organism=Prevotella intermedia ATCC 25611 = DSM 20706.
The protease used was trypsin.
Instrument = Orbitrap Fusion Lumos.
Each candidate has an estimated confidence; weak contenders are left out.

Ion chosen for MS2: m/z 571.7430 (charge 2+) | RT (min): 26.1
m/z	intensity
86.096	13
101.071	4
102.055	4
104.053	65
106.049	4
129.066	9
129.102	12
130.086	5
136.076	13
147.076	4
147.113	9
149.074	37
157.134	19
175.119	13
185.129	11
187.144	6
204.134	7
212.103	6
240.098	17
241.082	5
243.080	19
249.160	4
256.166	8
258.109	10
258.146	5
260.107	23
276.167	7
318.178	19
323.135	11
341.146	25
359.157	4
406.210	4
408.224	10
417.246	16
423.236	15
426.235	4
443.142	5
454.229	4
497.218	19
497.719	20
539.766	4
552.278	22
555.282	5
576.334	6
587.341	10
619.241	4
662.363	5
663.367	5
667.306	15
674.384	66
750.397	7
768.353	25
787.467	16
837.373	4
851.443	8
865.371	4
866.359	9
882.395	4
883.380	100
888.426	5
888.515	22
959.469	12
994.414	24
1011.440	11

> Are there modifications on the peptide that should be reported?
Yes, namely deamidation on N3.

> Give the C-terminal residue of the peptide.
Arginine, R.

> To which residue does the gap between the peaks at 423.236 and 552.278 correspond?
Between the peaks lies a gap of 129.042, matching glutamate (E), for which the residue mass is 129.043.

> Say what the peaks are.
175.119: y1
276.167: y2
423.236: y3
552.278: y4
667.306: y5
768.353: y6
883.380: y7
1011.440: y8
260.107: b2
406.210: y3-NH3
865.371: y7-H2O
866.359: y7-NH3
994.414: y8-NH3
497.218: y8-H2O^2+
243.080: b2-NH3
101.071: Q immonium
102.055: E immonium
104.053: M immonium
497.719: y8-H2O^2+ M+1

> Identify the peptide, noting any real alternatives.
MQN[+0.9840]TDEFTR (99%)

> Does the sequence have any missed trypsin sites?
None.